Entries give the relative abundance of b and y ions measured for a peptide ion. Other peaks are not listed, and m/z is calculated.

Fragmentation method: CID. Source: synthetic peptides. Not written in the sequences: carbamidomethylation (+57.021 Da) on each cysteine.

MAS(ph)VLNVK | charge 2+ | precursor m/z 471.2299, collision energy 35
147.1128=0.080 y1+
203.0849=0.480 b2+
237.1577=0.020 y4++
246.1812=0.190 y2+
286.6920=0.010 y5++
360.2242=0.360 y3+
370.0832=0.160 b3+
405.7097=0.120 y7++
572.3766=0.290 y5+
582.2357=0.050 b5+
696.2786=0.050 b6+
739.3750=1.000 y6+
795.3470=0.080 b7+
810.4121=0.550 y7+

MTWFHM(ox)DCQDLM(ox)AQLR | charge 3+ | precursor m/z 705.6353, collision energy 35
233.0954=0.078 b2+
244.1530=0.031 y4++
288.2030=0.094 y2+
374.2127=0.078 y6++
416.2616=0.172 y3+
419.1747=0.031 b3+
425.6724=0.031 b6++
431.7262=0.031 y7++
483.1859=0.062 b7++
487.2987=0.422 y4+
495.7555=0.047 y8++
563.2012=0.078 b8++
566.2432=0.125 b4+
575.7708=0.109 y9++
627.2305=0.328 b9++
633.2843=0.078 y10++
634.3341=0.516 y5+
684.7440=0.859 b10++
741.2859=0.281 b11++
747.4182=0.297 y6+
775.3314=0.219 y12++
814.8036=0.234 b12++
848.8657=0.266 y13++
850.3375=0.125 b6+
862.4451=0.312 y7+
914.3515=0.266 b14++
941.9053=1.000 y14++
965.3644=0.094 b7+
970.8936=0.172 b15++
990.5037=0.062 y8+
992.4291=0.359 y15++
1125.3950=0.078 b8+
1150.5343=0.062 y9+
1253.4536=0.047 b9+
1368.4806=0.031 b10+

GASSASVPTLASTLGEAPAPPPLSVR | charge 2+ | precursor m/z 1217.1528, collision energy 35
560.2675=0.040 b7+
571.3562=0.020 y5+
668.4090=0.050 y6+
702.8959=0.020 y14++
746.4119=0.010 y15++
765.4617=0.800 y7+
836.4988=0.050 y8+
871.4520=0.030 b10+
933.5516=1.000 y9+
937.5227=0.120 y19++
942.4891=0.040 b11+
987.0569=0.020 y20++
1004.5887=0.580 y10+
1029.5211=0.010 b12+
1066.0916=0.020 y22++
1109.6075=0.060 y23++
1130.5688=0.010 b13+
1133.6313=0.100 y11+
1153.1235=0.050 y24++
1190.6528=0.450 y12+
1243.6528=0.030 b14+
1303.7368=0.120 y13+
1404.7845=0.080 y14+
1429.7169=0.110 b16+
1491.8165=0.240 y15+
1500.7540=0.160 b17+
1562.8536=0.240 y16+
1597.8068=0.010 b18+
1668.8439=0.300 b19+
1675.9377=0.040 y17+
1765.8967=0.020 b20+
1776.9855=0.020 y18+
1874.0382=0.760 y19+
1973.1066=0.020 y20+

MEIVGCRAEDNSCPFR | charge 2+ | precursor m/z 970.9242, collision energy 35
374.1744=0.020 b3+
419.2401=0.040 y3+
579.2708=0.030 y4+
666.3028=0.040 y5+
706.2957=0.010 y11++
734.8065=0.020 y12++
780.3458=0.940 y6+
784.3406=0.020 y13++
840.8827=0.350 y14++
846.3961=0.050 b7+
895.3727=0.140 y7+
905.4040=0.020 y15++
917.4332=0.030 b8+
1024.4153=0.040 y8+
1046.4757=0.130 b9+
1095.4524=0.100 y9+
1161.5027=1.000 b10+
1275.5457=0.040 b11+
1362.5776=0.030 b12+
1522.6083=0.070 b13+
1766.7295=0.040 b15+

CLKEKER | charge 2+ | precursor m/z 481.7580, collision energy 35
175.1190=0.333 y1+
274.1220=0.208 b2+
304.1616=0.125 y2+
330.1809=0.042 b5++
345.2007=0.250 y5++
402.2169=0.292 b3+
432.2565=0.583 y3+
531.2595=0.208 b4+
561.2991=0.708 y4+
659.3545=0.042 b5+
689.3940=1.000 y5+
788.3971=0.208 b6+

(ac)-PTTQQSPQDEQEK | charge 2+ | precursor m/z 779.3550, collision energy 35
241.1183=0.020 b2+
276.1554=0.040 y2+
342.1660=0.050 b3+
388.6747=0.040 y6++
404.2140=0.080 y3+
470.2245=0.100 b4+
533.2566=0.070 y4+
598.2831=0.250 b5+
608.7756=0.040 y10++
648.2835=0.120 y5+
659.2995=0.210 y11++
685.3151=0.650 b6+
873.3948=0.820 y7+
910.4265=0.030 b8+
960.4269=1.000 y8+
1025.4534=0.030 b9+
1088.4855=0.210 y9+
1154.4960=0.100 b10+
1216.5441=0.070 y10+
1282.5546=0.060 b11+
1317.5917=0.020 y11+
1411.5972=0.190 b12+

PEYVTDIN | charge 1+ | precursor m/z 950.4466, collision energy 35
390.1660=0.110 b3+
462.2195=0.040 y4+
489.2344=0.180 b4+
561.2878=0.040 y5+
590.2820=0.110 b5+
705.3090=0.750 b6+
724.3512=0.090 y6+
818.3931=1.000 b7+

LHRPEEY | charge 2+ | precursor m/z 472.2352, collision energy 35
182.0812=0.130 y1+
251.1503=0.310 b2+
252.6557=0.020 b4++
311.1237=0.030 y2+
317.1770=0.040 b5++
381.6983=0.540 b6++
407.2514=0.290 b3+
415.6932=1.000 y6++
440.1664=0.030 y3+
537.2191=0.220 y4+
633.3467=0.100 b5+
693.3203=0.540 y5+
762.3893=0.170 b6+
830.3792=0.050 y6+

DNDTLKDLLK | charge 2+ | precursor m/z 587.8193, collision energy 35
260.1969=0.130 y2+
373.2809=0.170 y3+
415.7709=0.040 y7++
446.1518=0.030 b4+
458.2245=0.020 b8++
473.2844=1.000 y8++
488.3079=0.600 y4+
514.7666=0.020 b9++
530.3058=0.870 y9++
559.2358=0.440 b5+
616.4028=0.010 y5+
687.3308=0.210 b6+
729.4869=0.020 y6+
802.3577=0.120 b7+
830.5346=0.010 y7+
915.4418=0.120 b8+
945.5615=0.060 y8+
1028.5259=0.380 b9+

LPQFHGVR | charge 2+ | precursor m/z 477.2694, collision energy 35
175.1190=0.020 y1+
211.1441=0.020 b2+
234.6375=0.010 y4++
331.2088=0.080 y3+
339.2027=0.010 b3+
372.2010=0.050 y6++
390.2136=0.020 b7++
420.7274=1.000 y7++
468.2677=0.260 y4+
615.3362=0.150 y5+
623.3300=0.040 b5+
743.3947=0.150 y6+
779.4199=0.030 b7+
840.4475=0.030 y7+